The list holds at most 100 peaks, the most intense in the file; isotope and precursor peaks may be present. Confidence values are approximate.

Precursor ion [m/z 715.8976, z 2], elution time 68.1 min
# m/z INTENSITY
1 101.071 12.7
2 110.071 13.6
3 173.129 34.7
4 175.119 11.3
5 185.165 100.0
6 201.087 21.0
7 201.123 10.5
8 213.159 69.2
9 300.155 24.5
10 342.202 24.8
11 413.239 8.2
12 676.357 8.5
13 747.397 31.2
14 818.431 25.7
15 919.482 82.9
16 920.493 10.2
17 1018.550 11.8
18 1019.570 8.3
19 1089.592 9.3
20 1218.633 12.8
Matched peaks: 175.119: y1 +R | 676.357: y6 | 747.397: y7 +A | 818.431: y8 +A | 919.482: y9 +T | 1018.550: y10 +V | 1089.592: y11 +A | 1218.633: y12 +E | 213.159: b2 +LV | 342.202: b3 +E | 413.239: b4 +A | 185.165: a2 | 173.129: int VT-CO | 201.087: int EA | 201.123: int VT | 300.155: int VEA | 920.493: y9 M+1
Putative IDs:
1) LVEAVTAATGEITR | high
Molecular formula: C61H107N17O22 | Precursor mass error: +2.1 ppm | Observed mass: 1429.781 Da | Order taken from the database: L1-V2, T9-T13

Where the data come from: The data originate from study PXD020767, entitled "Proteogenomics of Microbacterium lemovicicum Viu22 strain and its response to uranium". Species sampled: Microbacterium sp. LEw-1055. Sample details: strain: Viu22. Digested with trypsin. Mass spectrometer: Q Exactive HF.